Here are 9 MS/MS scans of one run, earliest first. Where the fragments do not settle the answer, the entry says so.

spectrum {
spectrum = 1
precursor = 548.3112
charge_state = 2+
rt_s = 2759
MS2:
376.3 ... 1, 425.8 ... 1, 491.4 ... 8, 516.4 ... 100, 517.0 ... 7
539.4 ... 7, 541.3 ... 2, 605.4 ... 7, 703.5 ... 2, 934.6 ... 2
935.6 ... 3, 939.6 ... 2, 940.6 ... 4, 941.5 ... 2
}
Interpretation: (+304.21)-ADIVM(+15.99)AR, 0.80; alternatively another sequence or form, 0.20
Peak identities: 491.4 b2, 539.4 prec-H2O++, 605.4 y5

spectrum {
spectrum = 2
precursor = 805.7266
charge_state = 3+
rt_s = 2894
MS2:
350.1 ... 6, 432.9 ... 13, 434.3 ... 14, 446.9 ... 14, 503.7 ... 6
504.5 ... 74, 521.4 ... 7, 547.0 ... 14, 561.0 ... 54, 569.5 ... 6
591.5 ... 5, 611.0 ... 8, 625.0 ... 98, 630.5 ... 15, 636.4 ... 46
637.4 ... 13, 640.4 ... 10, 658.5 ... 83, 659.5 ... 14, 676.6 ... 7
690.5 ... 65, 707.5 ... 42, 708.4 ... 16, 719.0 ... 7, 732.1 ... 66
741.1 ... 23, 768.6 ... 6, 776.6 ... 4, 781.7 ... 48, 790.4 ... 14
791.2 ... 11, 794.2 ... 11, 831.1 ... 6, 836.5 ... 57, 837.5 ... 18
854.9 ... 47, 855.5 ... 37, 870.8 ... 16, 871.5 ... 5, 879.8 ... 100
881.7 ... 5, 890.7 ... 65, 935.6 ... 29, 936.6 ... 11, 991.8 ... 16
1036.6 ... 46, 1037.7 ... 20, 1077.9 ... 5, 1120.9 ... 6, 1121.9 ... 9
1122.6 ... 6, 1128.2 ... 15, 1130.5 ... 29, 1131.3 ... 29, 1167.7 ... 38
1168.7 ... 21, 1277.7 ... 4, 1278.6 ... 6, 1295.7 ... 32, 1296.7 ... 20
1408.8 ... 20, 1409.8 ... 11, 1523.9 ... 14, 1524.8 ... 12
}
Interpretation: (+304.21)-ESHPHDIQMTVEAPNYSR, 0.99
Explained intensity: 84% | Bonds covered: 13 of 17 | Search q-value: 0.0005 | Order not fixed by the main ion series: S2-H3, P14-Y16, S17-R18
Peak identities: 434.3 b1, 446.9 b5++, 504.5 b6++, 561.0 b7++, 625.0 b8++, 630.5 a3, 636.4 y5, 637.4 y5 isotope, 640.4 b3-H2O, 658.5 b3, 659.5 b3 isotope, 690.5 b9++, 707.5 y6, 708.4 y6 isotope, 719.0 b16+++, 732.1 b10-H2O++, 741.1 b10++, 781.7 b11-H2O++, 790.4 b11++, 831.1 y14++, 836.5 y7, 837.5 y7 isotope, 854.9 b12++, 879.8 y15++, 881.7 b13-H2O++, 890.7 b13++, 935.6 y8, 936.6 y8 isotope, 991.8 y17++, 1036.6 y9, 1037.7 y9 isotope, 1077.9 b16++, 1167.7 y10, 1168.7 y10 isotope, 1277.7 y11-H2O, 1278.6 y11-NH3, 1295.7 y11, 1296.7 y11 isotope, 1408.8 y12, 1409.8 y12 isotope, 1523.9 y13, 1524.8 y13 isotope

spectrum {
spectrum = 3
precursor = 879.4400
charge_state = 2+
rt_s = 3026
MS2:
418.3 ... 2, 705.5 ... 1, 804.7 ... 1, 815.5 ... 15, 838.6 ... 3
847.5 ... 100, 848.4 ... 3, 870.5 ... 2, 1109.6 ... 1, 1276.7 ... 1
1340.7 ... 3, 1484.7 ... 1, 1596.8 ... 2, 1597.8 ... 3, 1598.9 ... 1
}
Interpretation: (+304.21)-LTGEQM(+15.99)EVM(+15.99)EVR, 0.90
Explained intensity: 18% | Bonds covered: 4 of 11 | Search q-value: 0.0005 | Order not fixed by the main ion series: T2-E4, Q5-E7, V8-E10, V11-R12
Peak identities: 418.3 b1, 705.5 b4, 815.5 b5-H2O, 870.5 prec-H2O++, 1109.6 b7, 1340.7 y11, 1484.7 b10

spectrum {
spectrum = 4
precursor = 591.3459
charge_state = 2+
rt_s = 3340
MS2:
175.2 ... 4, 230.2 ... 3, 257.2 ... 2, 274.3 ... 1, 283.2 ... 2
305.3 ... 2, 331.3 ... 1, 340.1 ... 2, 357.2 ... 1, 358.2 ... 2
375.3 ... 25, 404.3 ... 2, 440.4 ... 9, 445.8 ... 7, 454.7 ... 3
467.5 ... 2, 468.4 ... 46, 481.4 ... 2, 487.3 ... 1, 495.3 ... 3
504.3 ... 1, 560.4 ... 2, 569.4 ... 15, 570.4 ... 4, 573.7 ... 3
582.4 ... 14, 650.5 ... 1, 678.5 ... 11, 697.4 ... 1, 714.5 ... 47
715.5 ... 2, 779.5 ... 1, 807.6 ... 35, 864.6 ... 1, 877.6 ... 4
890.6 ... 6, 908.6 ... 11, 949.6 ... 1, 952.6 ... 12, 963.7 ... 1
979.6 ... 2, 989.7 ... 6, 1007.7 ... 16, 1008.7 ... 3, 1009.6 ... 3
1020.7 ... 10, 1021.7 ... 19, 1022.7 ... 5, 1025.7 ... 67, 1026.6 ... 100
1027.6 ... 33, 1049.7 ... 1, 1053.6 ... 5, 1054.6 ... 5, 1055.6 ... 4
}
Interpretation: (+304.21)-YPIETVR, 0.80; alternatively another sequence or form, 0.20
Peak identities: 175.2 y1, 257.2 y2-NH3, 274.3 y2, 375.3 y3, 440.4 a1, 468.4 b1, 582.4 prec-H2O++, 650.5 a3, 678.5 b3, 714.5 y6, 715.5 y6 isotope, 807.6 b4, 890.6 b5-H2O, 908.6 b5, 989.7 b6-H2O, 1007.7 b6, 1008.7 b6 isotope

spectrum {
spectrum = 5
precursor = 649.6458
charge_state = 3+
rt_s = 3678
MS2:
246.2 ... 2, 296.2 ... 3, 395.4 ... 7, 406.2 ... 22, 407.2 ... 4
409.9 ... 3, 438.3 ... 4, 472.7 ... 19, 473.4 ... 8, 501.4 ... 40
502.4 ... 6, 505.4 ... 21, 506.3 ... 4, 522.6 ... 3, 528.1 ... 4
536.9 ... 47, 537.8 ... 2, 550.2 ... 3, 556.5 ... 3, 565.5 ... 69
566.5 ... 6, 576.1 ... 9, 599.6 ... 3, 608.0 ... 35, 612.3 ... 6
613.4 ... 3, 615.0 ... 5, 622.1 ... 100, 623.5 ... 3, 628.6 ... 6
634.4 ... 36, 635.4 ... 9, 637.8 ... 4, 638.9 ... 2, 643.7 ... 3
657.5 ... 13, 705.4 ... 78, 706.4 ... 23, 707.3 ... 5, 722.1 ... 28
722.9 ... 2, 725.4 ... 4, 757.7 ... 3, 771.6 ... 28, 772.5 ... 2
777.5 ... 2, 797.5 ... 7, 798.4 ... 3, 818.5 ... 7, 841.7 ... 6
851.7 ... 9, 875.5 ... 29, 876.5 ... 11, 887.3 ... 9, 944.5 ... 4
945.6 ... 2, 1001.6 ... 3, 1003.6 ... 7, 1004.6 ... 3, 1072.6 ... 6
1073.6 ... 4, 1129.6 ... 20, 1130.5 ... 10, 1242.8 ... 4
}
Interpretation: no reliable match

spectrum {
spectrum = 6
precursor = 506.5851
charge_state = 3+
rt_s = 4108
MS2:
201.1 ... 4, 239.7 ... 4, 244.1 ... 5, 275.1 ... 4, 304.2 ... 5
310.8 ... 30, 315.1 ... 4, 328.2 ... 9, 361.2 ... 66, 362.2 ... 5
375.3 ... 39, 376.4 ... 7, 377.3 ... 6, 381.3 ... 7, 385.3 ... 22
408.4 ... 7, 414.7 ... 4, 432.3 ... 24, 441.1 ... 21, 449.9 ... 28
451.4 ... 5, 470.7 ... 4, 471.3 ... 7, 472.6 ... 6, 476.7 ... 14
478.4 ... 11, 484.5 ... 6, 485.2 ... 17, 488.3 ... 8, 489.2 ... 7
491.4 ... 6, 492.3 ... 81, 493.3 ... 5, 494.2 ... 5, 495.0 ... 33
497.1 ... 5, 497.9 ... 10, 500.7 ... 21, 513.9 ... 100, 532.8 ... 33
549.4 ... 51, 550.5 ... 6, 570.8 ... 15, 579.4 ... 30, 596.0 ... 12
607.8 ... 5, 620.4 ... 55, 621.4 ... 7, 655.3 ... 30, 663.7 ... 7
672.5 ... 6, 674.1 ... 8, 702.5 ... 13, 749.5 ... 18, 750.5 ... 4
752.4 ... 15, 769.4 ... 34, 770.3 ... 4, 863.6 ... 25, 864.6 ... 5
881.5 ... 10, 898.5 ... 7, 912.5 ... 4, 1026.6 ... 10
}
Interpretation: unidentified

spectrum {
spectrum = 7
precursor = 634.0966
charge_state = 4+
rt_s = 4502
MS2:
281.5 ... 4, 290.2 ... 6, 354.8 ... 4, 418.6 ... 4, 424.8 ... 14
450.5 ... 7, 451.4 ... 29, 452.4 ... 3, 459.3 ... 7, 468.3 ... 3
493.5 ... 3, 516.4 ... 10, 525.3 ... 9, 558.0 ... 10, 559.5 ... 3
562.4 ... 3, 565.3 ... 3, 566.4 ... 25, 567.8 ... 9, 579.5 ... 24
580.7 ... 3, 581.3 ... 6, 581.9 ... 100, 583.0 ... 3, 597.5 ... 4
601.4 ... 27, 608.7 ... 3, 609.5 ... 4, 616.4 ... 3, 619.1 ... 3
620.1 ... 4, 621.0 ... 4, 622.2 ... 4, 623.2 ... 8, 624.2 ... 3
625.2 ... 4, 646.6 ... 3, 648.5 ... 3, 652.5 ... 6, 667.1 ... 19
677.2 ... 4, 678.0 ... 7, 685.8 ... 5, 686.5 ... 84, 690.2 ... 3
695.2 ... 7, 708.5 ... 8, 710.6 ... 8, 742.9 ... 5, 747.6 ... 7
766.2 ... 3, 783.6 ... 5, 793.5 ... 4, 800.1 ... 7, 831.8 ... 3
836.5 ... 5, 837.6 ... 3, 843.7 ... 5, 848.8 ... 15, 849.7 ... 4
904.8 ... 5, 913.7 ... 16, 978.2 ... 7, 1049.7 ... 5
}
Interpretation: none found

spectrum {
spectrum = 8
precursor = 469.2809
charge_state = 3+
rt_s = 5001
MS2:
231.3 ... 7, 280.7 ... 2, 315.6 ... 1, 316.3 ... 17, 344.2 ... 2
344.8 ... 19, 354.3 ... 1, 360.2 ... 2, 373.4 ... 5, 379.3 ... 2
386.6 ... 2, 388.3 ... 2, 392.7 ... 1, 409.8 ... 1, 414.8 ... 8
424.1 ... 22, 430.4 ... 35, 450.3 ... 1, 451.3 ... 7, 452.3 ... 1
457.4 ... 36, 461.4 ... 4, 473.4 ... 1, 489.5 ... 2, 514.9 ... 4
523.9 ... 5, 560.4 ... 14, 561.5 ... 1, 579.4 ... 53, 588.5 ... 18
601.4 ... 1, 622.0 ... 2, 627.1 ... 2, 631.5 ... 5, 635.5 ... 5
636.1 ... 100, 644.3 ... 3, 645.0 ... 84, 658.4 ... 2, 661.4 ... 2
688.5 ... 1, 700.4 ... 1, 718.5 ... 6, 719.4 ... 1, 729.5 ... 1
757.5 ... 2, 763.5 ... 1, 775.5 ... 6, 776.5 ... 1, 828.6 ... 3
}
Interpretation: (+304.21)-IAAAGGTVTELV, 0.90
Explained intensity: 73% | Bonds covered: 8 of 11 | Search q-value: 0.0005 | Order not fixed by the main ion series: I1-A2, V8-T9
Peak identities: 231.3 y2, 316.3 b4++, 344.8 b5++, 373.4 b6++, 424.1 b7++, 489.5 b2, 514.9 b9-H2O++, 523.9 b9++, 560.4 y5 or b3, 579.4 b10-H2O++, 588.5 b10++, 631.5 b4, 636.1 b11-H2O++, 645.0 b11++, 661.4 y6, 718.5 y7, 719.4 y7 isotope, 775.5 y8, 776.5 y8 isotope

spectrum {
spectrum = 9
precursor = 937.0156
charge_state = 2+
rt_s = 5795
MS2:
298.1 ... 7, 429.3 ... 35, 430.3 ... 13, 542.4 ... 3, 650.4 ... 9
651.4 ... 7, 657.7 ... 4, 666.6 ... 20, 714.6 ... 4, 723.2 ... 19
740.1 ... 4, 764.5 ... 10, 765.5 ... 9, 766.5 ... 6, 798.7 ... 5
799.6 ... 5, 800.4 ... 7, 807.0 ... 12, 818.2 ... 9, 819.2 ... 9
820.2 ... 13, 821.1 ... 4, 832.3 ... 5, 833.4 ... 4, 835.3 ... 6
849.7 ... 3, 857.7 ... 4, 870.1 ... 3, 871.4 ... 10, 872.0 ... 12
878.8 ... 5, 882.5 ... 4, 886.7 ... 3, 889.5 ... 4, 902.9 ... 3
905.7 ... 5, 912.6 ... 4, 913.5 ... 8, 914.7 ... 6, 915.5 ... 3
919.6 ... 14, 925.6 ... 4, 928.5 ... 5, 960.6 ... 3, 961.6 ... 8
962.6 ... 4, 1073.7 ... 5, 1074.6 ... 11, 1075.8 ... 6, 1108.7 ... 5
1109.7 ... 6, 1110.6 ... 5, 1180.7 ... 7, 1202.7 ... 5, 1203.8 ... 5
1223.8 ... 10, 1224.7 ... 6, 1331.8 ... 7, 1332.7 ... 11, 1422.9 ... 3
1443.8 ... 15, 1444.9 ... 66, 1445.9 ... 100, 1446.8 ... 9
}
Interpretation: no confident match

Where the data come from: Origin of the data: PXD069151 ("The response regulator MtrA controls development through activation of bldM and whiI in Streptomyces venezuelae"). Biological source: Streptomyces venezuelae. The study asks how the response regulator MtrA controls development in Streptomyces venezuelae, whose deletion mutant is bald on R2YE but sporulates on MYM agar. Wild-type and mtrA deletion strains were grown on MYM or R2YE (without glucose) agar and compared by TMT-multiplexed proteomics. Conditions of this sample: strain: NRRL B-65442; material: mycelium from agar colonies; time: 5 days; mixed channels: wild type and mtrA deletion, each on MYM agar and R2YE agar; genome: NZ_CP018074.1. The peptides come from proteins digested with trypsin. Instrument: Orbitrap Eclipse; fragmentation: CID. Fragments were measured at unit resolution, so match them within 0.5 m/z.